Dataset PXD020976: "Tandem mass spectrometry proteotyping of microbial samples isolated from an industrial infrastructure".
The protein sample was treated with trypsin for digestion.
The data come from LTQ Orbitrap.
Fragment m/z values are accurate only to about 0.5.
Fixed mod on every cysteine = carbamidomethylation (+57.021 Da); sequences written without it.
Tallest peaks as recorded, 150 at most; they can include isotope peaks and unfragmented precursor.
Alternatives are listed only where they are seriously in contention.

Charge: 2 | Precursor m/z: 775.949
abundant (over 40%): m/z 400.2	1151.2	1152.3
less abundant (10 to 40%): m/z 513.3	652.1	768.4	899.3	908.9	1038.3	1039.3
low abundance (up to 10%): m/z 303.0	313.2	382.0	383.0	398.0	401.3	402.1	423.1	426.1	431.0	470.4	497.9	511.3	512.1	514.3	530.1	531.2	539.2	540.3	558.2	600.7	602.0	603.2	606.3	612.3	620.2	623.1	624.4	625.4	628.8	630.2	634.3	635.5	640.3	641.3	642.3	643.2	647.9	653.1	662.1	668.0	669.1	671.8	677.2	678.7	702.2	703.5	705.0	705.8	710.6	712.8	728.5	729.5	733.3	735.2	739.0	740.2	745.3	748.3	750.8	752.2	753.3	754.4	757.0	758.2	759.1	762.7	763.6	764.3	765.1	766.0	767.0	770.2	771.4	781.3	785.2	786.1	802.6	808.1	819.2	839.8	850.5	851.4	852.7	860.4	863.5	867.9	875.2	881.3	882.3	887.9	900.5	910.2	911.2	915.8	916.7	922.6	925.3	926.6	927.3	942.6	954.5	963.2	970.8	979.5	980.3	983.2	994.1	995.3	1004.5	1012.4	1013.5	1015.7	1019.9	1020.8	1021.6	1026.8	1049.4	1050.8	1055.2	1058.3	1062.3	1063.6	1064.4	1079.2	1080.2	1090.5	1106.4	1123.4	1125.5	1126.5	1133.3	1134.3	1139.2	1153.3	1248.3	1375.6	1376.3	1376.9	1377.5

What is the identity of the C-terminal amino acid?
Arginine, i.e. R.

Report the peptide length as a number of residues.
Length: 14 residues.

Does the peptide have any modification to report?
No modification to report.

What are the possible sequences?
1. AALGLLIEEQLPQR - high

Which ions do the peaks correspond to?
400.2 [y(3)]; 513.3 [y(4)]; 641.3 [y(5)]; 770.2 [y(6)]; 899.3 [y(7)]; 1012.4 [y(8)]; 1125.5 [y(9)]; 705.0 [y(12)^2+]; 313.2 [b(4)]; 426.1 [b(5)]; 539.2 [b(6)]; 652.1 [b(7)]; 910.2 [b(9)]; 1038.3 [b(10)]; 1151.2 [b(11)]; 1134.3 [b(11)-17]; 767.0 [parent-18^2+]; 401.3 [y(3) M+1]; 514.3 [y(4) M+1]; 540.3 [b(6) M+1]; 642.3 [y(5) M+1]; 653.1 [b(7) M+1]; 771.4 [y(6) M+1]; 911.2 [b(9) M+1]; 1013.5 [y(8) M+1]; 1039.3 [b(10) M+1]; 1126.5 [y(9) M+1]; 1152.3 [b(11) M+1]

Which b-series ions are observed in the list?
b4, b5, b6, b7, b9, b10 and b11.

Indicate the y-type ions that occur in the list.
y3, y4, y5, y6, y7, y8, y9 and y12.

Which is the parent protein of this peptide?
ornithine aminotransferase (rocD2, A0ABN9I770, Ralstonia pickettii), residues 300 to 313 (not unique: other genes encoding it, 1).